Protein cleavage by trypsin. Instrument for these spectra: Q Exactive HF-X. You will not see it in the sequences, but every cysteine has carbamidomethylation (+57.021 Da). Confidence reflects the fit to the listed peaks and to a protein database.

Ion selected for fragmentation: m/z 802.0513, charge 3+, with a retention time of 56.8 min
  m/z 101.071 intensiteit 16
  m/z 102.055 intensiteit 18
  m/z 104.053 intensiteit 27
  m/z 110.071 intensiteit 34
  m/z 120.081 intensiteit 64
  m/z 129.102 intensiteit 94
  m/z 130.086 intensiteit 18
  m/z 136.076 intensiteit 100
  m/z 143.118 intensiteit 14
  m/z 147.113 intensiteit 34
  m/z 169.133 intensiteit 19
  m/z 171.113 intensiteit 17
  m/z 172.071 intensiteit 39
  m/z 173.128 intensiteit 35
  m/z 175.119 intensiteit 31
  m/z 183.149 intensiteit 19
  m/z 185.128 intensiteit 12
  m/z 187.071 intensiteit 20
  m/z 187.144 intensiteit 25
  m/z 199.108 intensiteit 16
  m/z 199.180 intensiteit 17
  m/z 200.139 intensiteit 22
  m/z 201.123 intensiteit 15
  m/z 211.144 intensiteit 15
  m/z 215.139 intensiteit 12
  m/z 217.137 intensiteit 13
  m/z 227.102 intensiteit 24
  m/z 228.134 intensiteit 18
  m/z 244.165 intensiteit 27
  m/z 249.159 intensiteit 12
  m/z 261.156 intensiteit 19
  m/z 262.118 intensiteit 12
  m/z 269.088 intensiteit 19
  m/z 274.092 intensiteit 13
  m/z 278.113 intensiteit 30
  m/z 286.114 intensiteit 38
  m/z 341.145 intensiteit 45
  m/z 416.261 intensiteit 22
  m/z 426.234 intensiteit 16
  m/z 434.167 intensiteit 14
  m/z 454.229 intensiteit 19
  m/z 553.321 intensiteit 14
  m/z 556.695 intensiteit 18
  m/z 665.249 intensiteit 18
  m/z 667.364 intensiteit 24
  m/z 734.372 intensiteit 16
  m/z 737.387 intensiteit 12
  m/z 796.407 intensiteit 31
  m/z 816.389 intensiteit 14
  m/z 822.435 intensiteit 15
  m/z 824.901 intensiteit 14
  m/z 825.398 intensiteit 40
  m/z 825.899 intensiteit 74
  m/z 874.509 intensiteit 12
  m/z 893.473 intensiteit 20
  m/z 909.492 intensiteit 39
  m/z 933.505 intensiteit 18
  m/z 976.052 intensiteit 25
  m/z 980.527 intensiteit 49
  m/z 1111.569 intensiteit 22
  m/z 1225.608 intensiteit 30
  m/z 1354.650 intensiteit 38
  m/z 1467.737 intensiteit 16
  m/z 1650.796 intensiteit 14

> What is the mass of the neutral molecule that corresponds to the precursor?
Computed: 2403.132 Da. Method: (m/z − 1.00728) × 3.

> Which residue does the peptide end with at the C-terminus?
Arginine, symbol R.

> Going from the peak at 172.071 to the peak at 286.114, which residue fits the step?
Difference 114.043, in line with asparagine (N) (residue mass 114.043).

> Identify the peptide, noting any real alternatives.
GNNLNYNFLENMALENHGLAR (confidence 99%)

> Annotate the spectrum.
Imm-E 102.055 | Imm-M 104.053 | Imm-H 110.071 | Imm-F 120.081 | Imm-Y 136.076 | b2 172.071 | y1 175.119 | b3-NH3 269.088 | b3 286.114 | y4 416.261 | y5 553.321 | y6 667.364 | y13(2+) 734.372 | y7 796.407 | y8 909.492 | y9 980.527 | y10 1111.569 | y11 1225.608 | y12 1354.650 | y13 1467.737

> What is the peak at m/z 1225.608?
m/z 1225.608 represents y11, namely the last 11 residues (NMALENHGLAR), charge 1+.

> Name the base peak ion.
mz=136.076; ion=Imm-Y; description=the immonium ion of tyrosine

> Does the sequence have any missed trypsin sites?
No, none.